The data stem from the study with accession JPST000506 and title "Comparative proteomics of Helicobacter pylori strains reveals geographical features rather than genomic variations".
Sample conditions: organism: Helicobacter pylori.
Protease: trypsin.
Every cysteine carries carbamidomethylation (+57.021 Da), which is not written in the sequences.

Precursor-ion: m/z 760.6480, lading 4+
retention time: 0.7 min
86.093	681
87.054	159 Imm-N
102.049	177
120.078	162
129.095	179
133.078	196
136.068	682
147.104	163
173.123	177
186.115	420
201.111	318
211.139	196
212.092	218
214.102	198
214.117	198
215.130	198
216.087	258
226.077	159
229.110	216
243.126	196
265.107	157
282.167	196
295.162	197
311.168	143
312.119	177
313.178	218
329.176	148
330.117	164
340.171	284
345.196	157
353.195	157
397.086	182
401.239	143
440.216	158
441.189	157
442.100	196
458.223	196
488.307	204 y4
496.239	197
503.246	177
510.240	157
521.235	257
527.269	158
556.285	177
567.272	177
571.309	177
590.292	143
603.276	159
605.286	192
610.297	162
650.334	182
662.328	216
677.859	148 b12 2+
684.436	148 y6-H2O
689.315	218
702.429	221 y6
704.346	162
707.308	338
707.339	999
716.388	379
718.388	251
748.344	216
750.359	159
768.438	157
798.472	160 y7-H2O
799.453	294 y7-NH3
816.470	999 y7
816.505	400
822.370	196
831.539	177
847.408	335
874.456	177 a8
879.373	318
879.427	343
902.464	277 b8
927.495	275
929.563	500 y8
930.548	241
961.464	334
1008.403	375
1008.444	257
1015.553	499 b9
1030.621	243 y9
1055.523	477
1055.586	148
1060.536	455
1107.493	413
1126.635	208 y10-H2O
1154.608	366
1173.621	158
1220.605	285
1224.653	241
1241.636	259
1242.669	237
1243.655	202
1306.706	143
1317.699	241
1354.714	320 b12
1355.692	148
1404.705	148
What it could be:
* ISVEESTRLPLEYYTNNTLNTLELVK [tentative, 55%]
* ISVEESTRLPLEYYTNNTINTLELVK [doubtful, 35%]
The sequence fits with Ile and with Leu.